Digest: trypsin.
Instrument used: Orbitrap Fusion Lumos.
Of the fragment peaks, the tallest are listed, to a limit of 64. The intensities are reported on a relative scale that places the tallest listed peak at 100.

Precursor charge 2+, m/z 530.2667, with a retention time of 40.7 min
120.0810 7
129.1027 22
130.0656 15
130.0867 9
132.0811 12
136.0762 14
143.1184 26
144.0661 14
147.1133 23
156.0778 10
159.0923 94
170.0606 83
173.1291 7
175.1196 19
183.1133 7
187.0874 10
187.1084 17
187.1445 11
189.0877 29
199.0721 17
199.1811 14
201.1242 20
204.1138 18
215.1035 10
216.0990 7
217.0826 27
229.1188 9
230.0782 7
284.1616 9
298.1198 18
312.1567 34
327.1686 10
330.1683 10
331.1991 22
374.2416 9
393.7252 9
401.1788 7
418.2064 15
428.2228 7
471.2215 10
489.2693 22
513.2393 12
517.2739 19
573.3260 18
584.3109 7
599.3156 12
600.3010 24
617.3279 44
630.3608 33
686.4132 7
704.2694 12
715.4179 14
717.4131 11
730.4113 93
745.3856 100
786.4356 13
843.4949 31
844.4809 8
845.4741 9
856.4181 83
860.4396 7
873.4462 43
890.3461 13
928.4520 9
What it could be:
  WQDLVNER, firm
Mods: none; Chemical formula: C46H70N14O15; Precursor error: +4.1 ppm; Cleavages seen: 6 of 7; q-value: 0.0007; Neutral mass: 1058.519 Da; Order not shown by the fragments: N6-E7
Annotated peaks: W immonium (159.0923) | y1 (175.1196) | b2-17 (298.1198) | y3-17 (401.1788) | y3 (418.2064) | y7-18^2 (428.2228) | y4 (517.2739) | y5 (630.3608) | y6 (745.3856) | y7-17 (856.4181) | y7 (873.4462)